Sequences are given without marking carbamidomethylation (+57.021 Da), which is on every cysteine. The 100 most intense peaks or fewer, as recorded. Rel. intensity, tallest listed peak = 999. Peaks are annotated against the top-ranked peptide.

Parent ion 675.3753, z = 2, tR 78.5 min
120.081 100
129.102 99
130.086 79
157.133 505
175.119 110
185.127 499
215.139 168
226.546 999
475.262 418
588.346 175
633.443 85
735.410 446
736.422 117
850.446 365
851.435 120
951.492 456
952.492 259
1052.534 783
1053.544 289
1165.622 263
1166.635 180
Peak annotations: 120.081 -> Imm-F, 157.133 -> a2, 175.119 -> y1, 185.127 -> b2, 215.139 -> internal-LT, 475.262 -> y5, 588.346 -> y6, 735.410 -> y7, 850.446 -> y8, 951.492 -> y9, 952.492 -> y9 M+1, 1052.534 -> y10, 1053.544 -> y10 M+1, 1165.622 -> y11, 1166.635 -> y11 M+1
Suggested sequence: ALLTTDFIGVSGR
Confidence: 99%
Intensity explained: 77%
Cleavages seen: 8 of 12
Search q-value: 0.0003
Protein match: Branched-chain amino acid ABC transporter substrate-binding protein (CBS1_07660, A0ABX5QSW6)
Protein positions: 329-341
Species: Fervidobacterium changbaicum
Precursor neutral mass: 1348.736 Da

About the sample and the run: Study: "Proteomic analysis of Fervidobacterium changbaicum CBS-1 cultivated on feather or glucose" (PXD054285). Sample from Fervidobacterium changbaicum. The sample: strain: CBS-1; genome: CP026721. enzyme=trypsin. Spectra from Orbitrap Exploris 480.